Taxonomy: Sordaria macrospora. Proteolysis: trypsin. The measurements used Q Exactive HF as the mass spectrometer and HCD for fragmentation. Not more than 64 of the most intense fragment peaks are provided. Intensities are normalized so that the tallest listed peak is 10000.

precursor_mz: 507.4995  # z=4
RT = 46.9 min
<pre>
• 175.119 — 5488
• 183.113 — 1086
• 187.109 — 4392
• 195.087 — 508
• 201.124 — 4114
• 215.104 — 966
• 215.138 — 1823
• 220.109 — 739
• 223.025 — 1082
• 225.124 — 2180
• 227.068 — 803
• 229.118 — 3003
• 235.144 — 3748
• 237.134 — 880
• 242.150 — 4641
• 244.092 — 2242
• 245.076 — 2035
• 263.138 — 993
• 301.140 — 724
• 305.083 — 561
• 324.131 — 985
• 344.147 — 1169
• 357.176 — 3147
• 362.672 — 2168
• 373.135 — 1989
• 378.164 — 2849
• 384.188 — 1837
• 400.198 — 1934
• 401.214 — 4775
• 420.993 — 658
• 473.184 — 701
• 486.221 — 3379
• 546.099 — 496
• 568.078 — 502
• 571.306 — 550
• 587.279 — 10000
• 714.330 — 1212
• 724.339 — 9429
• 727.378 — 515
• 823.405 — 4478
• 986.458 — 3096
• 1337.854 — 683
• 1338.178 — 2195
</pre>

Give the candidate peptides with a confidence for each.
IQDELDLDVYVHGEPER 0.99

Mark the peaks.
175.119 = y1, 187.109 = internal DV-CO, 195.087 = internal HG, 201.124 = internal LD-CO, 215.104 = internal DV, 225.124 = b2-NH3, 227.068 = internal DE-H2O, 229.118 = internal LD, 235.144 = internal VY-CO, 237.134 = internal VH, 242.150 = b2, 244.092 = internal QD, 245.076 = internal DE, 263.138 = internal VY, 324.131 = internal HGE, 344.147 = internal DLD, 357.176 = b3, 362.672 = y6++, 373.135 = internal QDE, 378.164 = internal DVY, 384.188 = y3-NH3, 400.198 = internal YVH, 401.214 = y3, 473.184 = internal DELD, 486.221 = b4, 587.279 = y5, 714.330 = b6, 724.339 = y6, 823.405 = y7

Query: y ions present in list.
y1, y3, y5, y6 and y7.